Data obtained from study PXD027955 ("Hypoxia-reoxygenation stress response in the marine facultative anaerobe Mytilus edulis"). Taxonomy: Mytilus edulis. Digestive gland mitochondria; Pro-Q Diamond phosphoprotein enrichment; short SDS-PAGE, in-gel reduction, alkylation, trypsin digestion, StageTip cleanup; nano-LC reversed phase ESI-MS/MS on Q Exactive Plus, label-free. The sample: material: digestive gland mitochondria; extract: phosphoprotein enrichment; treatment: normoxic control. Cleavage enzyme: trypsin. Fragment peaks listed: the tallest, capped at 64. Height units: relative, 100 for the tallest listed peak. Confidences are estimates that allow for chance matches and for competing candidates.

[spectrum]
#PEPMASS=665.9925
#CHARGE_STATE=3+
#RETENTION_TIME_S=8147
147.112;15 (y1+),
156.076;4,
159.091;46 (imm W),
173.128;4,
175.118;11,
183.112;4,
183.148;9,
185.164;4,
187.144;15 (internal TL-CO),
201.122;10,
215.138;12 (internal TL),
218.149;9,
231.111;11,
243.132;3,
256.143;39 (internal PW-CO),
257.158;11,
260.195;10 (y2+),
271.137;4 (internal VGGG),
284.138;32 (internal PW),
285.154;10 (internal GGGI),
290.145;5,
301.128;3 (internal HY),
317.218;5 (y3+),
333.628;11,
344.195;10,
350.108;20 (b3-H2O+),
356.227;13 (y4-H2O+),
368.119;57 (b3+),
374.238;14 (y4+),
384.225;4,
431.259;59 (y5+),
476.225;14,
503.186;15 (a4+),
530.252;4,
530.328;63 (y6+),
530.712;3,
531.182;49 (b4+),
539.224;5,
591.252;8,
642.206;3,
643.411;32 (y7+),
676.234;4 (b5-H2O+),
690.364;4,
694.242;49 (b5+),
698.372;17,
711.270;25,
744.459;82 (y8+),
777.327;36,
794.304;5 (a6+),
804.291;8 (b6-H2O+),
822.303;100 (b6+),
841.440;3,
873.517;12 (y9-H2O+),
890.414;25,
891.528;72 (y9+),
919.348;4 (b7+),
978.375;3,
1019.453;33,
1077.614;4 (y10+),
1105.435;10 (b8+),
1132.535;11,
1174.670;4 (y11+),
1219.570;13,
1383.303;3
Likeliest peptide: DDHYYQPWFTLVGGGIK
Reliability: 99%
Cleavages seen: 14 of 16; Stretches of unproven order: D1-H3